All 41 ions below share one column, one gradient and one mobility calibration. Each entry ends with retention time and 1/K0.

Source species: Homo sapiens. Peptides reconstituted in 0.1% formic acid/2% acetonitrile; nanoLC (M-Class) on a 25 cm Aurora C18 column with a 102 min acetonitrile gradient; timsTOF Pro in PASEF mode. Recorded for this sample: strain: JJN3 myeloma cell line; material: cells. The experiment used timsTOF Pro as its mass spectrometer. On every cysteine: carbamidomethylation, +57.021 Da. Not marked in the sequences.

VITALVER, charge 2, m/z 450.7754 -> 1/K0 0.797, RT 52.5 min
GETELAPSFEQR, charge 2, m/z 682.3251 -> 1/K0 0.943, RT 57.8 min
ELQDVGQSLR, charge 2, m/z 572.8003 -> 1/K0 0.858, RT 51.8 min
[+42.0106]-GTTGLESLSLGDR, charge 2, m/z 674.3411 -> 1/K0 0.954, RT 87.5 min
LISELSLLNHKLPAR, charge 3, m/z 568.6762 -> 1/K0 0.903, RT 76.8 min
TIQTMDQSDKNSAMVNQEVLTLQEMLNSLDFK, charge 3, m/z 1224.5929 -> 1/K0 1.130, RT 115.5 min
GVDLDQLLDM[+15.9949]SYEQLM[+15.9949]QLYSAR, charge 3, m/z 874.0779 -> 1/K0 0.976, RT 117.6 min
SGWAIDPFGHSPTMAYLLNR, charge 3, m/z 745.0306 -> 1/K0 0.904, RT 103.1 min
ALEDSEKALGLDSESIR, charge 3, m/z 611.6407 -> 1/K0 0.897, RT 72.3 min
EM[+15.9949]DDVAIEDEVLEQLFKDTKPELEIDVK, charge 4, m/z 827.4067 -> 1/K0 0.993, RT 111.2 min
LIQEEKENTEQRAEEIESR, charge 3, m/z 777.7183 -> 1/K0 0.915, RT 50.5 min
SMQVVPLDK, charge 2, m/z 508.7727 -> 1/K0 0.832, RT 54.8 min
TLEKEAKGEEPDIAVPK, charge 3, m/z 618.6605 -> 1/K0 0.901, RT 51.3 min
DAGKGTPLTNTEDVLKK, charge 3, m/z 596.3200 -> 1/K0 0.857, RT 53.0 min
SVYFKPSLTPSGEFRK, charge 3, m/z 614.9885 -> 1/K0 0.889, RT 62.9 min
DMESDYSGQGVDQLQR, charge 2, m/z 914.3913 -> 1/K0 1.058, RT 64.4 min
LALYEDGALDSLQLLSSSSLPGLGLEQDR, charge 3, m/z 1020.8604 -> 1/K0 1.079, RT 113.9 min
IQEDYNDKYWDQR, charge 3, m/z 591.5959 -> 1/K0 0.844, RT 54.8 min
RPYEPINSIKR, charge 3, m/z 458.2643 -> 1/K0 0.785, RT 37.5 min
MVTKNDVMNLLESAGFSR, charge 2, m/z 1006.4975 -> 1/K0 1.174, RT 99.9 min
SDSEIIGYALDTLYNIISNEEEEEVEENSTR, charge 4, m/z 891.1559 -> 1/K0 1.062, RT 119.0 min
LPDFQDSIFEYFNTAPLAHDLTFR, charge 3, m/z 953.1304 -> 1/K0 1.081, RT 115.3 min
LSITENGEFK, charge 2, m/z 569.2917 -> 1/K0 0.895, RT 38.2 min
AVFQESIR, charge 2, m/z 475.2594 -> 1/K0 0.817, RT 49.5 min
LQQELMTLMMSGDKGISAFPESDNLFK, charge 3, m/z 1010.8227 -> 1/K0 1.071, RT 108.6 min
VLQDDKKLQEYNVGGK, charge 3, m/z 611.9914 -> 1/K0 0.849, RT 45.0 min
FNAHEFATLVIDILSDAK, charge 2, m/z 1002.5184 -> 1/K0 1.199, RT 117.6 min
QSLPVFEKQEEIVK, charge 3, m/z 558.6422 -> 1/K0 0.861, RT 67.6 min
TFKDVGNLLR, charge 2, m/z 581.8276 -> 1/K0 0.909, RT 63.0 min
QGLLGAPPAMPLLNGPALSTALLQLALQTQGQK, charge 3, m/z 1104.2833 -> 1/K0 1.278, RT 118.8 min
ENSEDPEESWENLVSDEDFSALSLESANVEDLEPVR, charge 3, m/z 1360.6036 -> 1/K0 1.183, RT 114.9 min
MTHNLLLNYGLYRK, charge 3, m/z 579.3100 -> 1/K0 0.849, RT 67.6 min
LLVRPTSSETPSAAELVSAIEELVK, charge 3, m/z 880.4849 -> 1/K0 1.009, RT 113.8 min
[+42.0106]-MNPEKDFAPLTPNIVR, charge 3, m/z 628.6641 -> 1/K0 0.911, RT 95.7 min
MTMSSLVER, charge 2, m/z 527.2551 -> 1/K0 0.853, RT 59.8 min
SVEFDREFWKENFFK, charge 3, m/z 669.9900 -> 1/K0 0.883, RT 91.9 min
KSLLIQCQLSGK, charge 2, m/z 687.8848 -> 1/K0 0.984, RT 69.6 min
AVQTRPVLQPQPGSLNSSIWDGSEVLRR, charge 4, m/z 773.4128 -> 1/K0 0.978, RT 87.3 min
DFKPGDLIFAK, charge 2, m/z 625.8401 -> 1/K0 0.923, RT 85.1 min
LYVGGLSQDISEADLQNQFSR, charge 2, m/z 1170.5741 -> 1/K0 1.288, RT 96.2 min
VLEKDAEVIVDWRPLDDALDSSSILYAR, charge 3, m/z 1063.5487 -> 1/K0 1.109, RT 107.0 min